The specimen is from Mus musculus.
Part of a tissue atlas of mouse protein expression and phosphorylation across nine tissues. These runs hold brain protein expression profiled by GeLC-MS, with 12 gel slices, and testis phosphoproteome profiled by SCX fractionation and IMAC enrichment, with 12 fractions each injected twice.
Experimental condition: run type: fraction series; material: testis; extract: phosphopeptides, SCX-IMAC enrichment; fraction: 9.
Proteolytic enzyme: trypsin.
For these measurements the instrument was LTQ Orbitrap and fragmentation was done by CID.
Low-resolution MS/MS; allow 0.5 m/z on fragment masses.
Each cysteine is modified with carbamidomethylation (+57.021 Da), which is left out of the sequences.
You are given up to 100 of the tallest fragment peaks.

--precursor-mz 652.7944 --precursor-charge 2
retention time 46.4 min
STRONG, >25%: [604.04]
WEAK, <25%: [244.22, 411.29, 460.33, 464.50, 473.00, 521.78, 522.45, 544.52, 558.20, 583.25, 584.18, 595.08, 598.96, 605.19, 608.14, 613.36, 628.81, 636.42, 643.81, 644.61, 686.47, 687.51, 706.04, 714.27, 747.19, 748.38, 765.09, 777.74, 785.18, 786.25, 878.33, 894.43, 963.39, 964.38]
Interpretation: FDWAARFS(ph)PK, probability 99%
Modified residues: phosphorylation on S8; Monoisotopic mass: 1303.5751 Da; Source protein: E3 ubiquitin-protein ligase TRIP12 (Trip12, G5E870); Residues whose order the peaks leave open: F1-D2, W3-R6, P9-K10
Labelled peaks:
ion	m/z
y2	244.22
y8-H3PO4++	473.00
y8++	521.78
y4	558.20
prec-H3PO4++	604.04
prec-H2O++	643.81
b6	747.19
b6 M+1	748.38
b7	894.43
b8-H3PO4	963.39
b8-H3PO4 M+1	964.38